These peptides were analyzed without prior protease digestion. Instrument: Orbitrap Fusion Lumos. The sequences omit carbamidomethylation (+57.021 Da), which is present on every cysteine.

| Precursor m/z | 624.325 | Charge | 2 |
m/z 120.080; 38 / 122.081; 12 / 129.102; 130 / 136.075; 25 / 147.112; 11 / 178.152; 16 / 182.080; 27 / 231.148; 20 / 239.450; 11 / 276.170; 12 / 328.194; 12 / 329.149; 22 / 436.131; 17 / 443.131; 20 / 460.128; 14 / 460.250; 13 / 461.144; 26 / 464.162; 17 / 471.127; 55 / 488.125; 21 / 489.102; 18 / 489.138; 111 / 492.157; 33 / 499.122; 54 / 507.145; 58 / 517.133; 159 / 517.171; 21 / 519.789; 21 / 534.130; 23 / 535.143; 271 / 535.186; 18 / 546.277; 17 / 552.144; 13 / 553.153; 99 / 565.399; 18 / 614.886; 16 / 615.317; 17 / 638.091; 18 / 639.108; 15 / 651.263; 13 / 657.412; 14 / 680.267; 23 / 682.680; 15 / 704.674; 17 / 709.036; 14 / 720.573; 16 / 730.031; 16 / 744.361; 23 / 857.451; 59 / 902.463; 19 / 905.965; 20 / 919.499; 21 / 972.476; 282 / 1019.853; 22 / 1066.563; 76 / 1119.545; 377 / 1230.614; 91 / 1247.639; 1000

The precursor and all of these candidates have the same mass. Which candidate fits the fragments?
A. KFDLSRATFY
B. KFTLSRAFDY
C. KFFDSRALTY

Select A (KFDLSRATFY). Matched ions (b and y): 10 for A, 5 for B and 5 for C.

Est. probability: 99%
Labelled peaks: {"y1": 182.080, "y2": 329.149, "y6": 744.361, "y7": 857.451, "y8": 972.476, "y9": 1119.545, "b2": 276.170, "b8": 919.499, "b8^2": 460.250, "b9": 1066.563, "b8-NH3": 902.463, "parent-H2O^2": 615.317, "parent": 1247.639, "imm(F)": 120.080, "imm(Y)": 136.075}